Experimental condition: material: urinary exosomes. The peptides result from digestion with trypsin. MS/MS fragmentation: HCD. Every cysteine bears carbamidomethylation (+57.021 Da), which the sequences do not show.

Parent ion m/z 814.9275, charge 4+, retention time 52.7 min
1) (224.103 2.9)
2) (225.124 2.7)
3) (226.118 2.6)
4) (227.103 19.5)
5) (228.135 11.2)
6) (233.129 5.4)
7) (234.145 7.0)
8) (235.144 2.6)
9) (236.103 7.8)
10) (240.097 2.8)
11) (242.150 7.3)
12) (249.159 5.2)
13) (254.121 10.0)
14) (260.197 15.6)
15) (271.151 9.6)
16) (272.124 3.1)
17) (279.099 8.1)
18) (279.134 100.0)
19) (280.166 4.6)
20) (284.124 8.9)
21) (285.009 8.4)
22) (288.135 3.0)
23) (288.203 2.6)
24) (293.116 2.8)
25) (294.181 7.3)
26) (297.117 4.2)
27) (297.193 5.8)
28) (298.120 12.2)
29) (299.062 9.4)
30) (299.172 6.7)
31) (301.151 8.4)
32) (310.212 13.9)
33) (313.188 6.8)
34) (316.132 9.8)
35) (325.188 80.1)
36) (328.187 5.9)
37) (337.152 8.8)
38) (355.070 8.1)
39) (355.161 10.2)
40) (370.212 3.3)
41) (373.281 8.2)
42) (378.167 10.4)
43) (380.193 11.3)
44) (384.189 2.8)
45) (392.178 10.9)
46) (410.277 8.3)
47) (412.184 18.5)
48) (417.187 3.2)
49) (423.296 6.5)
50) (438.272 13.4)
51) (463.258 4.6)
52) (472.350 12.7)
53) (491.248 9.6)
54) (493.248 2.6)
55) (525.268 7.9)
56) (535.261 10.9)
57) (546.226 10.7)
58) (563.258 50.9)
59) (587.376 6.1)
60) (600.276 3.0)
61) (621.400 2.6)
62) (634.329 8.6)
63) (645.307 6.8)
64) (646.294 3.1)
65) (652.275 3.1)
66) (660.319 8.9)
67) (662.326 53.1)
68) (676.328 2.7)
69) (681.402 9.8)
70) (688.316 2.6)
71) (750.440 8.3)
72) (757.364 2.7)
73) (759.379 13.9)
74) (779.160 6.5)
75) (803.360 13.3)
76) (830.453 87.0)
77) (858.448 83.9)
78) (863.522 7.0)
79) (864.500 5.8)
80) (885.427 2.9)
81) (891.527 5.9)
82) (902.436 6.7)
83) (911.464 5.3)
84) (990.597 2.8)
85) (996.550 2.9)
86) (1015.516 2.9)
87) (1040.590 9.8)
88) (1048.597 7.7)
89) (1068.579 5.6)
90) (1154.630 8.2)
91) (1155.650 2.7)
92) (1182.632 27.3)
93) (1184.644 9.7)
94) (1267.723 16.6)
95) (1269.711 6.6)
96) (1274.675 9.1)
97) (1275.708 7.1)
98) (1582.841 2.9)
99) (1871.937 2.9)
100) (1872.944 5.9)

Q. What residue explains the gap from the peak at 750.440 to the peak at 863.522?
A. The observed gap, 113.082, agrees with the residue mass of leucine or isoleucine (L/I), 113.084.

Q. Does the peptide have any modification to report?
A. No, there is none to report.

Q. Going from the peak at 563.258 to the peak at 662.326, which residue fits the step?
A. The gap amounts to 99.068; the matching residue is valine (V) at residue mass 99.068.

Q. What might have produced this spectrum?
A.
1. NRYEVPVPLNIPSMPSSTPEGQLYDVLIK - very strong

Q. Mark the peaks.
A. {"y2+": 260.197, "b2+": 271.151, "int(PSS)": 272.124, "int(PEG)": 284.124, "int(PVP)": 294.181, "int(PSM-H2O)": 298.120, "int(GQL)": 299.172, "int(VPL)": 310.212, "int(PSM)": 316.132, "int(PLN)": 325.188, "int(DVL)": 328.187, "y3+": 373.281, "int(YDV)": 378.167, "b6++": 380.193, "int(PEGQ)": 412.184, "b3-NH3+": 417.187, "int(PLNI)": 438.272, "y4+": 472.350, "int(LYDV)": 491.248, "int(PEGQL)": 525.268, "a4+": 535.261, "b4-NH3+": 546.226, "b4+": 563.258, "y5+": 587.376, "a5+": 634.329, "b5+": 662.326, "y6+": 750.440, "b6+": 759.379, "a7+": 830.453, "b7+": 858.448, "y7+": 863.522, "a9+": 1040.590, "y9+": 1048.597, "b9+": 1068.579, "a10+": 1154.630, "b10+": 1182.632}

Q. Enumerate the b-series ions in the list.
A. b2, b4, b5, b6, b7, b9 and b10.

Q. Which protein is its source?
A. Maltase-glucoamylase (MGAM, O43451), residues 1060 to 1088.

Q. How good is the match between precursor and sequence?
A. Calc. m/z 814.9285, error -1.2 ppm.

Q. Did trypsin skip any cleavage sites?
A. 1 in total, after R2.